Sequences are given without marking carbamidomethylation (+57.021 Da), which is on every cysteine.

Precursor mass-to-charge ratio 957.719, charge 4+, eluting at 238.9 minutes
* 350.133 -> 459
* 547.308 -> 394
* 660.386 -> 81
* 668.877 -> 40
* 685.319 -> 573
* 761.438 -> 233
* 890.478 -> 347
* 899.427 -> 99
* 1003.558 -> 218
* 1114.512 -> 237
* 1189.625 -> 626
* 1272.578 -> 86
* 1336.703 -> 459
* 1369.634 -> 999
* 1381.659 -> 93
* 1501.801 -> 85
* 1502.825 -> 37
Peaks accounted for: 547.31 y5; 660.39 y6; 761.44 y7; 890.48 y8; 1003.56 y9; 1189.63 y11; 1336.70 y12; 350.13 b3; 1381.66 b13
Potential peptides:
* AYDVSFSLGDGLRPGSIADANDAAQFGELETLGELTK [highly likely, 90%]
Modified residues: none
Calculated mass: 3826.8537 Da
Cleavages seen: 9 of 36
Protein: Phosphomethylpyrimidine synthase (thiC, Q88DA5)
Location: 378-414
Protein's organism: Pseudomonas putida
Measured neutral mass: 3826.847 Da
Residues whose order the peaks leave open: A1-D3, V4-R13, P14-Q25, G27-E28, G33-K37

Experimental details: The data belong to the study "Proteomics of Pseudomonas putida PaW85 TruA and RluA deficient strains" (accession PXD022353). The sample was obtained from Pseudomonas putida KT2440. Experimental condition: strain: PaW85 (KT2440 isogenic); material: whole cells; genotype: rluA deletion; medium: M9 glucose + casamino acids; time: mid-log phase. Proteolysis was carried out with trypsin. The peptides were measured on LTQ Orbitrap XL.